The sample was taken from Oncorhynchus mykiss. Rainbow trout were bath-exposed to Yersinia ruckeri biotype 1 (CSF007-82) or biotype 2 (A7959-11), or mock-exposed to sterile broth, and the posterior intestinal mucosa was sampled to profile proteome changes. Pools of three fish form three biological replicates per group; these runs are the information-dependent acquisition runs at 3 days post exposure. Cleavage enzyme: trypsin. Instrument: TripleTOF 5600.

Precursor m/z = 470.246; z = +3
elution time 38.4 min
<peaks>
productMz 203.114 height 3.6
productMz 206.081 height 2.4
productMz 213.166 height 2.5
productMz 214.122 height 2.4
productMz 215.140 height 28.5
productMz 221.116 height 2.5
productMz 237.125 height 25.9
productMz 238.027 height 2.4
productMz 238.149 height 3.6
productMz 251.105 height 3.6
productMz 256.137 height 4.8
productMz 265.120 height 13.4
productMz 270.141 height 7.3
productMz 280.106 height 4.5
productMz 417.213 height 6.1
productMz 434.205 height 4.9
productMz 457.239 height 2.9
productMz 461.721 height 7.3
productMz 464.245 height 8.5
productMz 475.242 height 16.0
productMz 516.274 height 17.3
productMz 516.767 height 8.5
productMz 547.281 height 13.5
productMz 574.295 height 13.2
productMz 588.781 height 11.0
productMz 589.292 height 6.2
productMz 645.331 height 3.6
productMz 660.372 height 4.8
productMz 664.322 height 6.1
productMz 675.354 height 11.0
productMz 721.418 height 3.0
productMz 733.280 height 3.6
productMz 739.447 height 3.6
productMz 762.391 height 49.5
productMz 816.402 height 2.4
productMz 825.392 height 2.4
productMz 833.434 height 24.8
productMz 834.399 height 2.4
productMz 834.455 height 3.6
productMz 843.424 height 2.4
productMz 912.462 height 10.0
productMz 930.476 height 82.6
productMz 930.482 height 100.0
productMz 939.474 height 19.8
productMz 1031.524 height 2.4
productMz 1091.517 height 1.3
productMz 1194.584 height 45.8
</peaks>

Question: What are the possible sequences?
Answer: TIYTPASTVHYR [0.99]

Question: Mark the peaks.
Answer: 930.476 y8; 762.391 y6; 1194.584 y10; 215.140 b2; 237.125 internal YT-28; 833.434 y7; 516.274 y9(2+); 475.242 y3; 265.120 internal YT; 675.354 y5; 912.462 y8-18; 464.245 prec-18(3+); 589.292 y10-17(2+); 417.213 y7(2+); 645.331 y11-18(2+); 457.239 y8-17(2+); 816.402 y7-17; 1031.524 y9

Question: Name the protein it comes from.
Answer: Complement C3 (c3, P98093), residues 115 to 126 (other genes whose proteins hold it: 2).

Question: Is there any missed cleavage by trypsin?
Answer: Zero missed sites.

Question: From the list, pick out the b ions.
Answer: b2.